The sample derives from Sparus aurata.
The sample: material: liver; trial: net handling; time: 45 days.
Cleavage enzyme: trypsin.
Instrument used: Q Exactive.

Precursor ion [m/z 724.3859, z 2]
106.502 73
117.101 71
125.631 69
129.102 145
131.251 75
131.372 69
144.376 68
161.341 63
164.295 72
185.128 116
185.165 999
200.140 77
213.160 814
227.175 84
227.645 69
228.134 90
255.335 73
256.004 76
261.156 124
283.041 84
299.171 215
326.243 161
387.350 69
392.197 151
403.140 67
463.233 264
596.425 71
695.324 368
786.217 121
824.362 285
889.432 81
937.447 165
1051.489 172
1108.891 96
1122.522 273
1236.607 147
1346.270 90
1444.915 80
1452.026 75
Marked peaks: 261.156 = y2; 392.197 = y3; 463.233 = y4; 695.324 = y6; 824.362 = y7; 937.447 = y8; 1051.489 = y9; 1122.522 = y10; 213.160 = b2; 326.243 = b3; 129.102 = y1-H2O; 185.165 = a2; 185.128 = int(LA); 200.140 = int(NL-CO); 227.175 = int(IL); 228.134 = int(NL); 299.171 = int(LAN)
Candidate: VILANLETMAMNK (high)
Modified residues: none | Theoretical neutral mass: 1446.7575 Da | Mass error: -0.1 ppm | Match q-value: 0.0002 | Organism: Sparus aurata | Observed mass: 1446.757 Da | Residues the ladder does not order: V1-I2, T8-M9, N12-K13